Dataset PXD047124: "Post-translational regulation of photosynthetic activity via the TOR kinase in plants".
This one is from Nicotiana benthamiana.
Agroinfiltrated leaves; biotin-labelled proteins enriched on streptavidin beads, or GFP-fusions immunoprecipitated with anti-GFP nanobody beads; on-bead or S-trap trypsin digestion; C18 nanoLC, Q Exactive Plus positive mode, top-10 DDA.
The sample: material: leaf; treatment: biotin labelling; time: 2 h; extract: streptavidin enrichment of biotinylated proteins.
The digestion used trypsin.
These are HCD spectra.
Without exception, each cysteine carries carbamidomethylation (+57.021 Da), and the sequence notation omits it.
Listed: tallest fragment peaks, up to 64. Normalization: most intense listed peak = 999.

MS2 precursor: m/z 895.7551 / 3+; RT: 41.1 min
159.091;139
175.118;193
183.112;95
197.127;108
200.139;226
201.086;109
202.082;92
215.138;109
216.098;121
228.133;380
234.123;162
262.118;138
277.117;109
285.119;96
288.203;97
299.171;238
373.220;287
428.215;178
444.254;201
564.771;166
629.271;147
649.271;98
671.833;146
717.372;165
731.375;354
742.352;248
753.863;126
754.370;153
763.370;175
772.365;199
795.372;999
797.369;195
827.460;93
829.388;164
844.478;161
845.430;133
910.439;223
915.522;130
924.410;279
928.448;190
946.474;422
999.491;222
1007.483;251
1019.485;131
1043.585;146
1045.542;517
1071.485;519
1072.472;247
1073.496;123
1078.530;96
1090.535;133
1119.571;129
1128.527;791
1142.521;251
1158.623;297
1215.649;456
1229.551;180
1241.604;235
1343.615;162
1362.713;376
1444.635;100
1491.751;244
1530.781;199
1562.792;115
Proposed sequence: AYHEQLSVAEITNSAFEPSSMM(ox)VK, 0.55; alternatively AYHEQLSVAEITNSAFEPSSM(ox)MVK, 0.45
Peak annotations under the best match:
- 564.77: b10++
- 629.27: b5
- 649.27: PSSMM(ox)V internal
- 671.83: b12++
- 731.38: y7-CH4SO
- 742.35: b6
- 763.37: b14-H2O++
- 772.37: b14++
- 795.37: y7
- 829.39: b7
- 910.44: b8-H2O
- 924.41: y8
- 928.45: b8
- 999.49: b9
- 1007.48: y9-CH4SO
- 1071.49: y9
- 1128.53: b10
- 1142.52: y10
- 1229.55: y11
- 1241.60: b11
- 1343.62: y12
- 1444.64: y13